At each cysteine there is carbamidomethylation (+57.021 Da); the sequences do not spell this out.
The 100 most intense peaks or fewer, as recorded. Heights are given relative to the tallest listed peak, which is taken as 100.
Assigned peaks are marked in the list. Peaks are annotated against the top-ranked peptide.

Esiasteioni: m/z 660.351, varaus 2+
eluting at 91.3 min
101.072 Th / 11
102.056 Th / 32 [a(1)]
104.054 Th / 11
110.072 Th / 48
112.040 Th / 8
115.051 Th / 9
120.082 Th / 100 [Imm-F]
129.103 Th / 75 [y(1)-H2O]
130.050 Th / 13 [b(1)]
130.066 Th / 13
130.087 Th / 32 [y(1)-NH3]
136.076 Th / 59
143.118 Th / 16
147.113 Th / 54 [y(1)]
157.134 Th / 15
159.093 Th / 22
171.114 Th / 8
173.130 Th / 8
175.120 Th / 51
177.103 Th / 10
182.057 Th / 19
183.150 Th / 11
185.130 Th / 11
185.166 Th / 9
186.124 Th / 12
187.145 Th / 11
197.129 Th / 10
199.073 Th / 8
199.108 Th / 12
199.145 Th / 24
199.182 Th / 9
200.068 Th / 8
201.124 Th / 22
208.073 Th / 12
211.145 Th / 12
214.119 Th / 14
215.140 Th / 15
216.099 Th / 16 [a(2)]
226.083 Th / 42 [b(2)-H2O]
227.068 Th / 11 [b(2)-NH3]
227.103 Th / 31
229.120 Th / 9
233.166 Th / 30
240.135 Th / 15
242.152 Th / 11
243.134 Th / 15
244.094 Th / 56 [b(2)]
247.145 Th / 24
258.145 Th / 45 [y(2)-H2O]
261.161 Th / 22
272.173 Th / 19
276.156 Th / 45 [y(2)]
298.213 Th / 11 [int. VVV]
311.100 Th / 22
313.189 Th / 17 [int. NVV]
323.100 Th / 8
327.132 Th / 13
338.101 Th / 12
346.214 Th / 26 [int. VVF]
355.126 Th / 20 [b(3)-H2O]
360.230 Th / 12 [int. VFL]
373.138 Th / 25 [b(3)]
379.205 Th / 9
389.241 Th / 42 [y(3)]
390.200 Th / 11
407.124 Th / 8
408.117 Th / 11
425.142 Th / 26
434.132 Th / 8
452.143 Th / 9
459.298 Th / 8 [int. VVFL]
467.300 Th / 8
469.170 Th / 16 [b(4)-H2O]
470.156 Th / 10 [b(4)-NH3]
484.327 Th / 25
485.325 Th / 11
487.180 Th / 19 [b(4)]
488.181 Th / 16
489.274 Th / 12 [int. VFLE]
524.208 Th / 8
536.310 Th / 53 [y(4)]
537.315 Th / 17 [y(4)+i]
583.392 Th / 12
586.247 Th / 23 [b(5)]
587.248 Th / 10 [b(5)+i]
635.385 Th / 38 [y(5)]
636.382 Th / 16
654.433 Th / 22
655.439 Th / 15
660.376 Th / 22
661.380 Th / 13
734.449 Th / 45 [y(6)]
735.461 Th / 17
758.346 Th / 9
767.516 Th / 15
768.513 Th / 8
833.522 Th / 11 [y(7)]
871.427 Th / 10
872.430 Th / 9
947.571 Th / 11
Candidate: (+27.99)-TNENVVVFLEK (moderate); else T(+27.99)NENVVVFLEK (very low)
The fragments leave the site open.

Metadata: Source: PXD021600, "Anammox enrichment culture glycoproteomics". Species in the dataset: Candidatus Kuenenia stuttgartensis and Candidatus Brocadia sapporoensis. Recorded for this sample: material: enrichment culture biomass. Digestion of the proteins employed trypsin. The peptide ions were fragmented by HCD; the mass spectrometer was Q Exactive.